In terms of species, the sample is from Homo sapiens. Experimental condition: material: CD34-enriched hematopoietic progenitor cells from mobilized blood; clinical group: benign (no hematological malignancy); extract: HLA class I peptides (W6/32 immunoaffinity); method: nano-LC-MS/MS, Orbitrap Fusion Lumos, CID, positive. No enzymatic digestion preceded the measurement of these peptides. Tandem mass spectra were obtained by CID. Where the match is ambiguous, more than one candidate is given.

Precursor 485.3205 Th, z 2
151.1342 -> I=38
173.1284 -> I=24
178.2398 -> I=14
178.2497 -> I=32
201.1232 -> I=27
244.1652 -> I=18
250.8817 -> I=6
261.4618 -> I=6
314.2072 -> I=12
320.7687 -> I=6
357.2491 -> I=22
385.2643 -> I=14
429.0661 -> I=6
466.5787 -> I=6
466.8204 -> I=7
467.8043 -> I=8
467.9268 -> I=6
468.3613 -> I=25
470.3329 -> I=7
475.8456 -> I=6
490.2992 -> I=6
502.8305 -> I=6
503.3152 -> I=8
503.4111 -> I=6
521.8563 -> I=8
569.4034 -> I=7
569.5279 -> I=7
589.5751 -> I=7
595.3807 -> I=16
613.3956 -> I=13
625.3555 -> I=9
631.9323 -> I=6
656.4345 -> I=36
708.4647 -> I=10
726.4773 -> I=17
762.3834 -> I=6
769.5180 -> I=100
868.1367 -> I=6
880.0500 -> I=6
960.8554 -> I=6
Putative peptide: SLLSVLIPK
How sure: 50%
Not ruled out: SLLSVLLPK, probability 50%
These differ only by I and L, which have the same mass.
Neutral mass: 968.626 Da
Explained peaks (best match): 769.5180 (y7), 656.4345 (y6), 201.1232 (b2), 173.1284 (a2), 357.2491 (y3), 244.1652 (y2), 726.4773 (b7), 595.3807 (b6-H2O), 385.2643 (y7(2+)), 613.3956 (b6), 314.2072 (b3), 708.4647 (b7-H2O), 569.4034 (y5), 470.3329 (y4)